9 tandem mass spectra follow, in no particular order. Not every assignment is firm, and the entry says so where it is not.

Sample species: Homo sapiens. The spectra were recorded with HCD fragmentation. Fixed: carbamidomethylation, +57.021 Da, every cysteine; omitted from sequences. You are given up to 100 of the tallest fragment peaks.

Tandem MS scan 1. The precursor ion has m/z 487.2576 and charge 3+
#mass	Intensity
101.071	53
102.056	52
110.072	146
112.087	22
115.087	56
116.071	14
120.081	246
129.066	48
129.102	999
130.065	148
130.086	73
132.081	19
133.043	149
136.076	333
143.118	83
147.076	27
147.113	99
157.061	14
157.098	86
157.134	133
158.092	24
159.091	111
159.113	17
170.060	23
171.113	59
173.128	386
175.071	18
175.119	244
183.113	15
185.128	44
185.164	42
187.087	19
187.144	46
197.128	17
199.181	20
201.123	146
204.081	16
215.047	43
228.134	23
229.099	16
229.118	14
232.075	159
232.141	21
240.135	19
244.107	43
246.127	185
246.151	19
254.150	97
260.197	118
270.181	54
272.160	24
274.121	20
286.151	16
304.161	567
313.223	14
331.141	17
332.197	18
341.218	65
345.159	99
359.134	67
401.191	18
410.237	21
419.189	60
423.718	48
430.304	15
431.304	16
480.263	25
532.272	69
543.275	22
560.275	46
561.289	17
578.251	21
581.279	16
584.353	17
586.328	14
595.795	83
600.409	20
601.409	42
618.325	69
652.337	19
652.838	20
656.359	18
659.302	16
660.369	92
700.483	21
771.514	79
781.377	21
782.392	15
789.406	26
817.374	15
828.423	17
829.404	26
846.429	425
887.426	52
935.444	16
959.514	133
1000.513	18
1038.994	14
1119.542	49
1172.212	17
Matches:
* GVIACIGEKLDER (very high)
Calculated mass: 1458.7501 Da
Precursor error: +0.6 ppm
Neutral mass: 1458.751 Da
Peak identities: 129.102 is a2 | 304.161 is y2 | 846.429 is y7 | 175.119 is y1 | 246.127 is int CI-CO | 232.075 is int AC | 133.043 is imm C(cam) | 201.123 is int LD-CO | 959.514 is y8 | 157.134 is int IA-CO | 345.159 is int IAC | 660.369 is y5 | 157.098 is b2 | 143.118 is int IG-CO | 595.795 is y10++ | 532.272 is y4 | 341.218 is b4 | 419.189 is y3 | 171.113 is int IG | 270.181 is b3 | 102.056 is imm E | 1119.542 is y9 | 423.718 is y7++ | 560.275 is y9++ | 185.128 is int IA | 789.406 is y6 | 829.404 is y7-NH3 | 480.263 is y8++ | 158.092 is y1-NH3 | 112.087 is imm R-NH3 | 274.121 is int CI | 652.838 is y11++ isotope | 652.337 is y11++ | 331.141 is int CIG | 828.423 is y7-H2O | 286.151 is y2-H2O | 204.081 is int AC-CO | 782.392 is b8-H2O | 313.223 is a4 | 229.118 is int LD

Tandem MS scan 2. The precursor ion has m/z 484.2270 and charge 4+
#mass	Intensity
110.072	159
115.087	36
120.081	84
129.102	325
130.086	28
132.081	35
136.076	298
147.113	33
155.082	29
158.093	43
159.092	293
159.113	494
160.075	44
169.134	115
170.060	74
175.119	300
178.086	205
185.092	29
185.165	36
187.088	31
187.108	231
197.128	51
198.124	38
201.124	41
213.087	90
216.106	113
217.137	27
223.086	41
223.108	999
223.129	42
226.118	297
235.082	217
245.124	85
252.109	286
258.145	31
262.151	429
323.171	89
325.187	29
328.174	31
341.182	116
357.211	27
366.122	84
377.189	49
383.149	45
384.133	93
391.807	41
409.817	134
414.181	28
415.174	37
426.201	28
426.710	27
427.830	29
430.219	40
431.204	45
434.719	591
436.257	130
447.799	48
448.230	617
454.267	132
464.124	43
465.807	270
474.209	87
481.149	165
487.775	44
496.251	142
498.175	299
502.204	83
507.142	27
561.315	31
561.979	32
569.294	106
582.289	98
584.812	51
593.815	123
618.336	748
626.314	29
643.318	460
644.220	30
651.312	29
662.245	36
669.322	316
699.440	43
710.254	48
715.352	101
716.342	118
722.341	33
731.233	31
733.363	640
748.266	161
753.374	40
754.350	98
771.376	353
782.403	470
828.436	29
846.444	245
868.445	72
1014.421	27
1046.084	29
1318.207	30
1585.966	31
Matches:
* SYNHMDPDKLN[Deamidated]GLWSR (very high)
Calculated mass: 1932.8788 Da
Precursor error: +0.0 ppm
Neutral mass: 1932.879 Da
Peak identities: 223.108 is a2 | 618.336 is y5 | 733.363 is y6 | 448.230 is y3 | 262.151 is y2 | 175.119 is y1 | 498.175 is int NHMD | 136.076 is imm Y | 159.092 is imm W | 252.109 is int NH | 846.444 is y7 | 748.266 is b6 | 110.072 is imm H | 454.267 is int PDKL | 593.815 is y10++ | 716.342 is y6-NH3 | 341.182 is int PDK | 216.106 is y3-NH3++ | 569.294 is int PDKLN[Deamidated] | 715.352 is y6-H2O | 384.133 is int HMD | 213.087 is int DP | 474.209 is a4 | 245.124 is y2-NH3 | 366.122 is b6-NH3++ | 502.204 is b4 | 584.812 is y10-H2O++ | 383.149 is int NHM | 431.204 is y3-NH3 | 487.775 is y8++ | 158.093 is y1-NH3 | 430.219 is y3-H2O | 415.174 is int YNH | 561.315 is y4 | 185.092 is int DP-CO | 828.436 is y7-H2O | 626.314 is int PDKLN[Deamidated]G | 357.211 is int DKL

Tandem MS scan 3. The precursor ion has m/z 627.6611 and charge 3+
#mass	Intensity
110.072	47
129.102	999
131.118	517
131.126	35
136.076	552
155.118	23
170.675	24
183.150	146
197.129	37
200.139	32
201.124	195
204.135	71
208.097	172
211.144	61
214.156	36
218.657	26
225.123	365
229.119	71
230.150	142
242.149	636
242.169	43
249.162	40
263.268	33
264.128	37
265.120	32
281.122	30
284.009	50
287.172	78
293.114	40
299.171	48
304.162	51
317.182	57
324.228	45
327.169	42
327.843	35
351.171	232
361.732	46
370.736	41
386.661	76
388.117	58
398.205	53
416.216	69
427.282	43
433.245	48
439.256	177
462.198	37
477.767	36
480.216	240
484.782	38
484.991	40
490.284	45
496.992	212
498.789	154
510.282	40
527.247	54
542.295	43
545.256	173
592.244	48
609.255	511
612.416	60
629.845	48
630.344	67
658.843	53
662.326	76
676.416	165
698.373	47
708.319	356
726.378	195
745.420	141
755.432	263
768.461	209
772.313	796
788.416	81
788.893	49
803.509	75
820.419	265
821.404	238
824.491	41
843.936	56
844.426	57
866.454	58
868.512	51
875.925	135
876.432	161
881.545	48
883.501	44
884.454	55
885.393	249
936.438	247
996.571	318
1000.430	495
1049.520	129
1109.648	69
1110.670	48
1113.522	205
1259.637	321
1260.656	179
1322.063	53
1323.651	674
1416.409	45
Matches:
* LQSTKPIIDLYEEM[Oxidation]GK (very high)
Calculated mass: 1879.9601 Da
Precursor error: +0.7 ppm
Neutral mass: 1879.961 Da
Peak identities: 129.102 is y1-H2O | 772.313 is y6 | 1323.651 is y11 | 242.149 is b2 | 136.076 is imm Y | 609.255 is y5 | 1000.430 is y8 | 225.123 is b2-NH3 | 708.319 is y6-CH4SO | 996.571 is b9 | 820.419 is y14++ | 885.393 is y7 | 480.216 is y4 | 821.404 is y7-CH4SO | 351.171 is y3 | 768.461 is b7 | 1113.522 is y9 | 726.378 is y12++ | 201.124 is int ID-CO | 439.256 is int PIID | 545.256 is y5-CH4SO | 876.432 is y15-NH3++ isotope | 498.789 is b9++ | 183.150 is int PI-CO | 230.150 is int TK | 875.925 is y15-NH3++ | 1049.520 is y9-CH4SO | 788.416 is y14-CH4SO++ | 287.172 is y3-CH4SO | 386.661 is y6++ | 662.326 is y11++ | 204.135 is y2 | 229.119 is int ID | 416.216 is y4-CH4SO | 1109.648 is b10 | 211.144 is int PI | 317.182 is int STK | 884.454 is y15++ | 881.545 is b8 | 299.171 is int STK-H2O | 324.228 is int PII | 490.284 is b9-NH3++ | 293.114 is int YE | 462.198 is y4-H2O | 214.156 is a2 | 265.120 is int YE-CO

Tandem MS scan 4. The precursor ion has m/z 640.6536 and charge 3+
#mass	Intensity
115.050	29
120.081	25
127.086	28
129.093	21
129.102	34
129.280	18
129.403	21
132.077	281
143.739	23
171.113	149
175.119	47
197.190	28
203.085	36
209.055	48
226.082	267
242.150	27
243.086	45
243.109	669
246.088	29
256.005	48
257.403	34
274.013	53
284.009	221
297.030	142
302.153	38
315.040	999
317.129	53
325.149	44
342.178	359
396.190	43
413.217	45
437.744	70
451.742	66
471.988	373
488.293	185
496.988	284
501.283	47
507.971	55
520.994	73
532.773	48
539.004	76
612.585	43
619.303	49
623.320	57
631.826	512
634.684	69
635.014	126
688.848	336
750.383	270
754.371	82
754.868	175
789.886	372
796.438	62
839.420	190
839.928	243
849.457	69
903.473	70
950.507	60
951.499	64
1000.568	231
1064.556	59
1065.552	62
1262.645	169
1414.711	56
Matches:
* NQVAMNPTN[Deamidated]TVFDAKRL (high)
Calculated mass: 1918.9571 Da
Precursor error: -9.4 ppm
Neutral mass: 1918.939 Da
Peak identities: 243.109 is b2 | 631.826 is y11++ | 789.886 is y14++ | 342.178 is b3 | 688.848 is y12++ | 226.082 is b2-NH3 | 839.928 is y15++ isotope | 839.420 is y15++ | 1262.645 is y11 | 754.371 is y13++ | 903.473 is y16++ | 1065.552 is y9 isotope | 1064.556 is y9 | 623.320 is y11-NH3++ | 532.773 is y9++ | 413.217 is b4 | 325.149 is b3-NH3 | 396.190 is b4-NH3 | 120.081 is imm F

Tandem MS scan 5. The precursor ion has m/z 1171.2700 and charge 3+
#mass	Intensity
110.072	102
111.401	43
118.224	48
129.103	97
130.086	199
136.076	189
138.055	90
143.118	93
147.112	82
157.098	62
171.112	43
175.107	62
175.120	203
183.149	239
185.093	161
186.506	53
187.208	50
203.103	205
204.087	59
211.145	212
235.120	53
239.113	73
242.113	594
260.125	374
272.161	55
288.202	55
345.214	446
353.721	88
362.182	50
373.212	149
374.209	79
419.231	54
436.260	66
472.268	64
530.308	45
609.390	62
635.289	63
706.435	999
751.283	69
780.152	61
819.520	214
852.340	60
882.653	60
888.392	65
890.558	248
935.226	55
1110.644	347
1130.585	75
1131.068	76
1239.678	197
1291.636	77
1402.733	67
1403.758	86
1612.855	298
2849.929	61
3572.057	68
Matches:
* SGRTTGIVM[Oxidation]DSGDGVTHIVPIYEGYALPHAILR (high)
Calculated mass: 3510.7929 Da
Precursor error: -1.4 ppm
Neutral mass: 3510.788 Da
Peak identities: 706.435 is y6 | 242.113 is int TTG-H2O | 345.214 is y6-NH3++ | 260.125 is int TTG | 1110.644 is y10 | 1612.855 is y14 | 890.558 is y8 | 183.149 is int PI-CO | 819.520 is y7 | 211.145 is int PI | 203.103 is int TT | 175.120 is y1 | 1239.678 is y11 | 136.076 is imm Y | 185.093 is int TT-H2O | 110.072 is imm H | 129.103 is int GV-CO | 143.118 is int GI-CO | 353.721 is y6++ | 374.209 is int PIY | 239.113 is int TH | 1402.733 is y12 | 175.107 is int TT-CO | 609.390 is y5 | 157.098 is int GV | 272.161 is int TGI | 288.202 is y2 | 235.120 is int PH | 171.112 is int GI

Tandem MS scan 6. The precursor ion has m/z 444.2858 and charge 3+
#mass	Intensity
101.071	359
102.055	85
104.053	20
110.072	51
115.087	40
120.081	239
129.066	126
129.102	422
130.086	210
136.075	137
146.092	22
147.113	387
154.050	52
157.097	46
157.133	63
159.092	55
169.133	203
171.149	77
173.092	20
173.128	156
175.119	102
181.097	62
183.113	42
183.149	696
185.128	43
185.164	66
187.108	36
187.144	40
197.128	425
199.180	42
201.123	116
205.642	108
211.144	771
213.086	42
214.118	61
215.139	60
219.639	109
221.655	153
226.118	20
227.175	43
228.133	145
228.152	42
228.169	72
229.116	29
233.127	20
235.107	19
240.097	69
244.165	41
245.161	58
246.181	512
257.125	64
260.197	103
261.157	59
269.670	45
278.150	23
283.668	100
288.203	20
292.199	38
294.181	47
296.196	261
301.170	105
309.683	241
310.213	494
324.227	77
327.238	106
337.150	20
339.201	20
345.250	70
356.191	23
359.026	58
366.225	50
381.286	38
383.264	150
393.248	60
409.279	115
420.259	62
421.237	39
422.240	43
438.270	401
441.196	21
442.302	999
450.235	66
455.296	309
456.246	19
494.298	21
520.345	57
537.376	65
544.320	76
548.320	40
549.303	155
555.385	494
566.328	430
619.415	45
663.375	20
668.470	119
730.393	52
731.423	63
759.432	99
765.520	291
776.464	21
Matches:
* PLVQQPILPVVK (very high)
Calculated mass: 1329.8384 Da
Precursor error: -2.1 ppm
Neutral mass: 1329.836 Da
Peak identities: 442.302 is y4 | 211.144 is b2 | 183.149 is a2 | 246.181 is y2 | 310.213 is b3 | 555.385 is y5 | 566.328 is b5 | 197.128 is int PV | 129.102 is y1-H2O | 438.270 is b4 | 147.113 is y1 | 101.071 is imm Q | 765.520 is y7 | 296.196 is int PVV | 130.086 is y1-NH3 | 169.133 is int PV-CO | 173.128 is y3++ | 549.303 is b5-NH3 | 221.655 is y4++ | 383.264 is y7++ | 228.133 is int VQ | 668.470 is y6 | 409.279 is int LPVV | 327.238 is y3-H2O | 759.432 is b7-NH3 | 324.227 is int PIL | 228.169 is y2-H2O | 345.250 is y3 | 257.125 is int QQ | 420.259 is b4-H2O | 520.345 is int PILPV | 619.415 is int PILPVV | 227.175 is int IL | 199.180 is int IL-CO | 548.320 is b5-H2O | 292.199 is b3-H2O | 356.191 is int VQQ | 776.464 is b7 | 663.375 is b6 | 226.118 is int QP | 339.201 is int QPI

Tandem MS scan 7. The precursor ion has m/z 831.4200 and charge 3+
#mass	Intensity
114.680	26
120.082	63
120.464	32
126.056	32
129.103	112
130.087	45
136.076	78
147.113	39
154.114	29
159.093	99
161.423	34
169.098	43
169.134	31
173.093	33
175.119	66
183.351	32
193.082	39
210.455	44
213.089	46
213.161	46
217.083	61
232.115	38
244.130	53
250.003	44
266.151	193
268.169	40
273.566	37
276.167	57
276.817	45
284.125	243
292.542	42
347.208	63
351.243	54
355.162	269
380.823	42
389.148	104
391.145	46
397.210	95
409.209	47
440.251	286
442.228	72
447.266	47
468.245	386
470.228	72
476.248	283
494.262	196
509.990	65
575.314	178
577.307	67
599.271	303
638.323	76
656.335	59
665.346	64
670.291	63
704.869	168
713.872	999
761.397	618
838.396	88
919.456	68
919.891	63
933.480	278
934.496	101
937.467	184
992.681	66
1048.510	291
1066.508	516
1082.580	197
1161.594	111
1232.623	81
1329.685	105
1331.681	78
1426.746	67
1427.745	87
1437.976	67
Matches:
* APDAIPESGVEPPALDTAWVEATR (very high)
Calculated mass: 2491.2231 Da
Precursor error: +6.0 ppm
Neutral mass: 2491.238 Da
Peak identities: 713.872 is y13++ | 761.397 is y6 | 1066.508 is b11 | 468.245 is b5 | 599.271 is int PESGVE | 1048.510 is y9 | 440.251 is a5 | 476.248 is y4 | 933.480 is y8 | 355.162 is b4 | 284.125 is b3 | 494.262 is int PDAIP | 266.151 is int PPA | 937.467 is b10 | 575.314 is y5 | 704.869 is y13-H2O++ | 1161.594 is y10 | 1329.685 is y12 | 159.093 is imm W | 397.210 is int PDAI | 838.396 is b9 | 1427.745 is y13 isotope | 1232.623 is y11 | 470.228 is int PESGV | 919.456 is b10-H2O | 1426.746 is y13 | 175.119 is y1 | 665.346 is y12++ | 347.208 is y3 | 217.083 is int ES | 656.335 is y12-H2O++ | 276.167 is y2 | 244.130 is int SGV | 213.089 is int PD | 169.098 is b2 | 173.093 is int TA

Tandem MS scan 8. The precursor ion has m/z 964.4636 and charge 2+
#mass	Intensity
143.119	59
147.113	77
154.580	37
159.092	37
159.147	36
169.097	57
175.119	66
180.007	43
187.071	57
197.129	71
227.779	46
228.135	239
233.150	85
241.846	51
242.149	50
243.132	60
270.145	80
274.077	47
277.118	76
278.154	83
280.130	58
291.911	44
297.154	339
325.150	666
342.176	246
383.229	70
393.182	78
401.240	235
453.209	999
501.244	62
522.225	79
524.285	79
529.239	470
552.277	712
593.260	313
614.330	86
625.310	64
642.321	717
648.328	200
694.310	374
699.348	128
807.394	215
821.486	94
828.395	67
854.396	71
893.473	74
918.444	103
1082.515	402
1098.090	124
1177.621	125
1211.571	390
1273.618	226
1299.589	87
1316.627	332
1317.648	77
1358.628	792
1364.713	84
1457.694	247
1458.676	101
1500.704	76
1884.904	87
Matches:
* QNVQVFEFQLTAEDMK picked at isotope +1 (moderate)
* QNVQ[Deamidated]VFEFQLTAEDMK (very low)
The extra dalton could be deamidation or an isotope peak.
Neutral mass: 1926.913 Da (M+1 peak)
Peak identities under the best match: 453.209 is b4-NH3 | 1358.628 is y11 | 552.277 is b5-NH3 | 325.150 is b3-NH3 | 1082.515 is y9 | 1211.571 is y10 | 694.310 is y6 | 593.260 is y5 | 1457.694 is y12 | 342.176 is b3 | 228.135 is int VQ | 807.394 is y7 | 699.348 is b6-NH3 | 278.154 is y2 | 522.225 is y4 | 393.182 is y3 | 147.113 is y1 | 1317.648 is b11-NH3 | 277.118 is int FE | 828.395 is b7-NH3 | 242.149 is int QL

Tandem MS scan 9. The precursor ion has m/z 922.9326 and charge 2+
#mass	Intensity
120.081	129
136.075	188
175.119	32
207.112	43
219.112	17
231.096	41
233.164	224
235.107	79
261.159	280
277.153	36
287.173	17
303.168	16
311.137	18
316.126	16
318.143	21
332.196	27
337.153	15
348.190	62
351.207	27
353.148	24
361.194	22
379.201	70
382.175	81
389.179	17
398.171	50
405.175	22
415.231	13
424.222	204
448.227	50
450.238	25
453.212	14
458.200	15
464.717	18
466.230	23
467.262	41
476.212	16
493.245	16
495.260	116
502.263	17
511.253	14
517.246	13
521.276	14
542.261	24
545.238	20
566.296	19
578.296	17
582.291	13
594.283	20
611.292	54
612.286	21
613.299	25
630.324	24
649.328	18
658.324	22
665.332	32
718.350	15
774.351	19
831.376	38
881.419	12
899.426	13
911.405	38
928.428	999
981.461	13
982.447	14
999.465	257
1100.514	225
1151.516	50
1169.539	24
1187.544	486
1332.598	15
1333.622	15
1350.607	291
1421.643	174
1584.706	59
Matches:
* FLYAYSTAPGYYSWR (very high)
Calculated mass: 1843.8570 Da
Precursor error: -3.4 ppm
Neutral mass: 1843.851 Da
Peak identities: 928.428 is y7 | 1187.544 is y10 | 1350.607 is y11 | 261.159 is b2 | 999.465 is y8 | 1100.514 is y9 | 233.164 is a2 | 424.222 is b3 | 136.075 is imm Y | 1421.643 is y12 | 120.081 is imm F | 495.260 is b4 | 235.107 is int YA | 348.190 is int LYA | 1584.706 is y13 | 611.292 is y4 | 398.171 is int YAY | 448.227 is y3 | 207.112 is int YA-CO | 467.262 is a4 | 831.376 is y6 | 911.405 is y7-NH3 | 277.153 is int LY | 175.119 is y1 | 1169.539 is y10-H2O | 630.324 is a5 | 361.194 is y2 | 658.324 is b5 | 318.143 is int PGY | 774.351 is y5 | 464.717 is y7++ | 389.179 is int APGY | 1332.598 is y11-H2O | 511.253 is int LYAY | 982.447 is y8-NH3 | 899.426 is b8-H2O | 981.461 is y8-H2O